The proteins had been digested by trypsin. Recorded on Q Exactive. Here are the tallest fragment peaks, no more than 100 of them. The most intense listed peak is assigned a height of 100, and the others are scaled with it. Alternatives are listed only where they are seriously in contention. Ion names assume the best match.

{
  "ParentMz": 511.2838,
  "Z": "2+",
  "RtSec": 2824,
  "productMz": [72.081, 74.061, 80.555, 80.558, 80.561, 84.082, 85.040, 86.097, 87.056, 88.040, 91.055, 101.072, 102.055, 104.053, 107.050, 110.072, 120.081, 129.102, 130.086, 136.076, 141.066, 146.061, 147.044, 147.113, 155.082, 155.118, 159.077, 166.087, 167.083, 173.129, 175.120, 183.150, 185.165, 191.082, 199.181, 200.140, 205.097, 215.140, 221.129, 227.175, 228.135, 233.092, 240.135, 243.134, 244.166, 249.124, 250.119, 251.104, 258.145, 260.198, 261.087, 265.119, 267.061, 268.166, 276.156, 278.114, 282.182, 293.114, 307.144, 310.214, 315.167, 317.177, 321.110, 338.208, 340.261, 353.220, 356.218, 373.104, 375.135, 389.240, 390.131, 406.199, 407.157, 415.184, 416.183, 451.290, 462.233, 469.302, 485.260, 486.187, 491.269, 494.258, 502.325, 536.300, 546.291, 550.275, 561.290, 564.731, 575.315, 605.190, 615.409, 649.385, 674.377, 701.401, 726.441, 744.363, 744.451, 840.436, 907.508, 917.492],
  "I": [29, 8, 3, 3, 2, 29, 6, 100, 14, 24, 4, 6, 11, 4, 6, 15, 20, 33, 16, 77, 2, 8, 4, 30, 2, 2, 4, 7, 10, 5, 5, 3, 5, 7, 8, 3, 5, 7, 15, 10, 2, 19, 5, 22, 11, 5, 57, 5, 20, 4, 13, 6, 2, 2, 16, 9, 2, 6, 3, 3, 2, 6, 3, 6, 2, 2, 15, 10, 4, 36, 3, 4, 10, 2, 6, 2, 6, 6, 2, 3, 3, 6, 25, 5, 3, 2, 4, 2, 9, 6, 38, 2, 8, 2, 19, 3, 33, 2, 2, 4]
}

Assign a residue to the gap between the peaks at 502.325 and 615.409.
The separation is 113.084, consistent with leucine or isoleucine (L/I) at residue mass 113.084.

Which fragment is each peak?
147.113 [y1+] | 276.156 [y2+] | 389.240 [y3+] | 502.325 [y4+] | 615.409 [y5+] | 744.451 [y6+] | 907.508 [y7+] | 278.114 [b2+] | 407.157 [b3+] | 129.102 [y1-H2O+] | 130.086 [y1-NH3+] | 258.145 [y2-H2O+] | 726.441 [y6-H2O+] | 261.087 [b2-NH3+] | 390.131 [b3-NH3+] | 87.056 [a1+] | 250.119 [a2+] | 199.181 [LI-CO internal] | 215.140 [EL-CO internal] | 227.175 [LI internal] | 243.134 [EL internal] | 265.119 [YE-CO internal] | 293.114 [YE internal] | 338.208 [ELI-H2O internal] | 340.261 [LIL internal] | 356.218 [ELI internal] | 406.199 [YEL internal] | 469.302 [ELIL internal] | 84.082 [K-NH3 immonium] | 86.097 [L/I immonium] | 102.055 [E immonium] | 136.076 [Y immonium]

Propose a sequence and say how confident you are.
NYELILEK
Conf.: 0.99

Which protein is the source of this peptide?
Tetratricopeptide repeat protein (FUT82_00245, A0AAF1DBA5, Treponema phagedenis), residues 213 to 220; number of other genes with the same peptide: 1.